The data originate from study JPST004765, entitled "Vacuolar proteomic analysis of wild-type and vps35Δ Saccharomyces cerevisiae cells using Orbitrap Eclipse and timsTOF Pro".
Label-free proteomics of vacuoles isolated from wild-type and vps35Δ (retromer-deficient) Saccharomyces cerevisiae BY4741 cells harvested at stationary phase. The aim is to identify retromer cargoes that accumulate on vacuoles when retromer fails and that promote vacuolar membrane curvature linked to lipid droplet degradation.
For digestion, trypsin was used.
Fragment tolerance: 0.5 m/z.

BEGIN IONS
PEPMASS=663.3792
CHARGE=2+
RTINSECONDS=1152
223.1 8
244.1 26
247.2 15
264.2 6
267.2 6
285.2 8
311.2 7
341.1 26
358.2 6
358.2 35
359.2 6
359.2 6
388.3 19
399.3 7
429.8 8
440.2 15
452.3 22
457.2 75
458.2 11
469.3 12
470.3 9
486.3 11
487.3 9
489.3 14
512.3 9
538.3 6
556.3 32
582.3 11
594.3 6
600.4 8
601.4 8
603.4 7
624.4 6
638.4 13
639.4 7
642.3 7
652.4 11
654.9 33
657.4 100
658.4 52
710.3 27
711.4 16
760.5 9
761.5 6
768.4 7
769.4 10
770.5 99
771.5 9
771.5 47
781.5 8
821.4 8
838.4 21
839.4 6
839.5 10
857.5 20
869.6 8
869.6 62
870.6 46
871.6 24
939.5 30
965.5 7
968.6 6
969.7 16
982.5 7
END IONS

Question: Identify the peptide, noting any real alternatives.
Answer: DQNVVLGLAIQR, almost certain

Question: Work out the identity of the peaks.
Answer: {"487.3": "y(4)", "600.4": "y(5)", "657.4": "y(6)", "770.5": "y(7)", "869.6": "y(8)", "968.6": "y(9)", "244.1": "b(2)", "358.2": "b(3)", "457.2": "b(4)", "556.3": "b(5)", "285.2": "y(2)-H2O", "399.3": "y(3)-NH3", "469.3": "y(4)-H2O", "341.1": "b(3)-NH3", "440.2": "b(4)-NH3", "538.3": "b(5)-H2O", "652.4": "b(6)-NH3", "359.2": "b(3) iso1", "458.2": "b(4) iso1", "658.4": "y(6) iso1", "771.5": "y(7) iso1"}

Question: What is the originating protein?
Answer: Non-histone protein 10 (NHP10, Q03435), residues 15 to 26.

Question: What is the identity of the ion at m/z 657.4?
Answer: Assignment for m/z 657.4: y(6), i.e. the last 6 residues (GLAIQR), charge 1+.